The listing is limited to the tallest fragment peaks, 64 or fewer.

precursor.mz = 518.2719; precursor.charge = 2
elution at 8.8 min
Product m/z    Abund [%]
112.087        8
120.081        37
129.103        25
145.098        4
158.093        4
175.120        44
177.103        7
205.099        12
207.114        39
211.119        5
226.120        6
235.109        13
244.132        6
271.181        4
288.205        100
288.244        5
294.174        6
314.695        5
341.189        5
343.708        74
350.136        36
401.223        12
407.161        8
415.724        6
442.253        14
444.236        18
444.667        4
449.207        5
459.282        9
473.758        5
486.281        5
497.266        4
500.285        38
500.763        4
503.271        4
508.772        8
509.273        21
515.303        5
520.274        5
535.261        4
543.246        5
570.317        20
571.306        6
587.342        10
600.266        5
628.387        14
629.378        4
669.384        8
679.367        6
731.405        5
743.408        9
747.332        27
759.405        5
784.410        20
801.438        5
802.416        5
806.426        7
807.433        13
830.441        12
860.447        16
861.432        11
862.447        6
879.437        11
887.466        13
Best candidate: SFDVQGARR
Probability correct: 0.99
Other contenders: -
Modified residues: none; Chemical formula: C43H70N16O14; Error: +3.4 ppm; Cleavages seen: 5 of 8; From protein: 5'-nucleotidase (DEACI_2595, A0A8S0XY23); Species: Acididesulfobacillus acetoxydans
What each peak is: 112.087 R-NH3 immonium, 120.081 F immonium, 158.093 y1-NH3, 175.120 y1, 207.114 a2, 235.109 b2, 294.174 y5++, 343.708 y6++, 350.136 b3, 401.223 y7++, 442.253 y4-NH3, 449.207 b4, 459.282 y4, 509.273 p-H2O++, 570.317 y5-NH3, 587.342 y5, 669.384 y6-NH3, 784.410 y7-NH3, 801.438 y7, 861.432 b8

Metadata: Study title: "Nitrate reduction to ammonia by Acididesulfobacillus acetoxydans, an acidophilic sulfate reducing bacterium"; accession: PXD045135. Sampled organism(s): Acididesulfobacillus acetoxydans. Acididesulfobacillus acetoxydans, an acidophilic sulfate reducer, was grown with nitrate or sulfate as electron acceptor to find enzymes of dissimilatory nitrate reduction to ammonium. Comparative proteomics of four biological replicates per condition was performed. Sample details: strain: DSM 29876; material: cells; medium: anoxic basal medium with glycerol and yeast extract; time: mid-exponential phase; treatment: sulfate as electron acceptor (20 mM sulfate). The peptides result from digestion with trypsin. The measurements used Orbitrap Exploris 480 as the mass spectrometer and HCD for fragmentation.